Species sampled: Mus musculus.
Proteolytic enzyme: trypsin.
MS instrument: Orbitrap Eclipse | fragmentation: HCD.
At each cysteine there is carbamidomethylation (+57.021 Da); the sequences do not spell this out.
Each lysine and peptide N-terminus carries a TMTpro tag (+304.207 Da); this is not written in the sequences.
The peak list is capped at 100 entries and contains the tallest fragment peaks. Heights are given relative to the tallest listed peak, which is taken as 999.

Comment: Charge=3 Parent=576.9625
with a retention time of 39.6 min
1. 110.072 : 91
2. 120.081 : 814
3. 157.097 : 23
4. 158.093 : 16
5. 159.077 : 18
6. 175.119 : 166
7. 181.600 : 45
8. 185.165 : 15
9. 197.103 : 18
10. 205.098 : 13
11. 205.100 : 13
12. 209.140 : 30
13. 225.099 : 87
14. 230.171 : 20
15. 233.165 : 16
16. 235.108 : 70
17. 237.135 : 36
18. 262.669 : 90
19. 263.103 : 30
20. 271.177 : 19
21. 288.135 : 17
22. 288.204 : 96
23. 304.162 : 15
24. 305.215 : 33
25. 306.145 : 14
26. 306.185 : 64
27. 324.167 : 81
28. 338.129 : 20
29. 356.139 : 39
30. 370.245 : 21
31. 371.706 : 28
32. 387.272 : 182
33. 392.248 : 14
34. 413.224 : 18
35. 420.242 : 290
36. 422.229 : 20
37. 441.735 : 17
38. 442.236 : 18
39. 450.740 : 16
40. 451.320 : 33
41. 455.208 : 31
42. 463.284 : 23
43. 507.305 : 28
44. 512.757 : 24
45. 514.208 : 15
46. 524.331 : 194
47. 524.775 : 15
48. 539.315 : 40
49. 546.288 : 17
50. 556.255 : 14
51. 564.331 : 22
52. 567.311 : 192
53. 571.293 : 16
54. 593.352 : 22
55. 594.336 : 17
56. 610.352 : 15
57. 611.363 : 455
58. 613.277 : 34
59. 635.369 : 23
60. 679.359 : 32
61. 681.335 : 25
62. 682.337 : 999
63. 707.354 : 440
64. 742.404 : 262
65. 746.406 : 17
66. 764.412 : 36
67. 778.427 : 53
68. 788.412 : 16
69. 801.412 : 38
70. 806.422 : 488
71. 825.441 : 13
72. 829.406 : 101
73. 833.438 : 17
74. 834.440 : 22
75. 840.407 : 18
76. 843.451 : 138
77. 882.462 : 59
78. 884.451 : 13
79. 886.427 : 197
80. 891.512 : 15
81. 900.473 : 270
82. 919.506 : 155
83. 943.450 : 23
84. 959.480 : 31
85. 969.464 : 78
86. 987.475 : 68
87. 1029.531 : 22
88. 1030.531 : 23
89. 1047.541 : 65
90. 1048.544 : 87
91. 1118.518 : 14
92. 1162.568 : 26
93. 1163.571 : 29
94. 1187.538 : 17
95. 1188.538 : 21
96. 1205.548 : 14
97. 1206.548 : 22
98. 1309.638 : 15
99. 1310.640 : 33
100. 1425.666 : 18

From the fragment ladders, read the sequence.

Neutral precursor mass: 1727.866 Da, from m/z 576.9625 at charge 3+.

y ladder from the C-terminus, baseline water + proton = 19.018:
y1 175.119: +156.101 = R
y2 288.204: +113.085 = L/I
y3 387.272: +99.068 = V
y4 524.331: +137.059 = H
y5 611.363: +87.032 = S
y6 742.404: +131.041 = M
y7 843.451: +101.047 = T
y8 900.473: +57.022 = G
y9 1047.541: +147.068 = F
y10 1162.568: +115.027 = D
y11 1309.638: +147.070 = F
From the final y ion to the whole peptide (MH+): 419.23 = D with the terminal +304.21

b ladder from the N-terminus, baseline proton = 1.007:
b1 420.242: +419.235 = D with the terminal +304.21
b2 567.311: +147.069 = F
b3 682.337: +115.026 = D
b4 829.406: +147.069 = F
b5 886.427: +57.021 = G
b6 987.475: +101.048 = T
b7 1118.518: +131.043 = M
b8 1205.548: +87.030 = S

The assignment is DFDFGTMSHVIR, and calculation gives its mass as 1727.863 Da. The ladders do not distinguish L from I.

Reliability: 0.99
Labelled peaks: 110.072 [imm H]; 120.081 [imm F]; 158.093 [y(1)-NH3]; 159.077 [GT internal]; 175.119 [y(1)]; 197.103 [SH-CO internal]; 205.098 [FG internal]; 209.140 [HV-CO internal]; 225.099 [SH internal]; 235.108 [FD-CO internal]; 237.135 [HV internal]; 262.669 [y(4)++]; 263.103 [FD internal]; 271.177 [y(2)-NH3]; 288.135 [FGT-H2O internal]; 288.204 [y(2)]; 305.215 [cleaved tag]; 306.145 [FGT internal]; 306.185 [y(5)++]; 324.167 [SHV internal]; 338.129 [MSH-H2O internal]; 356.139 [MSH internal]; 370.245 [y(3)-NH3]; 371.706 [y(6)++]; 387.272 [y(3)]; 392.248 [a(1)]; 413.224 [y(7)-H2O++]; 420.242 [b(1)]; 422.229 [y(7)++]; 441.735 [y(8)-H2O++]; 442.236 [y(8)-H2O++ M+1]; 450.740 [y(8)++]; 455.208 [MSHV internal]; 507.305 [y(4)-NH3]; 524.331 [y(4)]; 539.315 [a(2)]; 567.311 [b(2)]; 593.352 [y(5)-H2O]; 594.336 [y(5)-NH3]; 611.363 [y(5)]; 682.337 [b(3)]; 742.404 [y(6)]; 801.412 [a(4)]; 825.441 [y(7)-H2O]; 829.406 [b(4)]; 843.451 [y(7)]; 882.462 [y(8)-H2O]; 886.427 [b(5)]; 900.473 [y(8)]; 959.480 [a(6)]; 969.464 [b(6)-H2O]; 987.475 [b(6)]; 1029.531 [y(9)-H2O]; 1030.531 [y(9)-H2O M+1]; 1047.541 [y(9)]; 1118.518 [b(7)]; 1162.568 [y(10)]; 1163.571 [y(10) M+1]; 1187.538 [b(8)-H2O]; 1188.538 [b(8)-H2O M+1]; 1205.548 [b(8)]; 1309.638 [y(11)]